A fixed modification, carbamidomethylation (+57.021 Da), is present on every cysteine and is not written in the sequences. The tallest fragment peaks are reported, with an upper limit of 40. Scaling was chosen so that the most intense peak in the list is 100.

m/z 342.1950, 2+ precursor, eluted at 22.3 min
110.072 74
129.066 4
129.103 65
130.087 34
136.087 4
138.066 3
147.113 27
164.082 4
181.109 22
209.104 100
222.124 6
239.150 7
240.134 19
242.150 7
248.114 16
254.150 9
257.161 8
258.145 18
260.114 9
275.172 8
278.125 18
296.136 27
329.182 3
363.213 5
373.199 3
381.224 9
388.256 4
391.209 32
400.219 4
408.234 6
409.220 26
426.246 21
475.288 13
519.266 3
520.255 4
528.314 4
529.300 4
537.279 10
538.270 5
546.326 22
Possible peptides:
1) HASLQK (99%)
Precursor mass error: -1.1 ppm | Taxon: Homo sapiens | Measured neutral mass: 682.375 Da
Assignments:
m/z 110.072: H immonium
m/z 129.103: y1-H2O+
m/z 130.087: y1-NH3+
m/z 147.113: y1+
m/z 181.109: a2+
m/z 209.104: b2+
m/z 242.150: int LQ
m/z 257.161: y2-H2O+
m/z 258.145: y2-NH3+
m/z 275.172: y2+
m/z 278.125: b3-H2O+
m/z 296.136: b3+
m/z 329.182: int SLQ
m/z 381.224: a4+
m/z 388.256: y3+
m/z 391.209: b4-H2O+
m/z 400.219: int ASLQ
m/z 409.220: b4+
m/z 475.288: y4+
m/z 519.266: b5-H2O+
m/z 520.255: b5-NH3+
m/z 528.314: y5-H2O+
m/z 529.300: y5-NH3+
m/z 537.279: b5+
m/z 546.326: y5+

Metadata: Organism of origin: Homo sapiens. Cleaved with trypsin. Method used for fragmentation: HCD.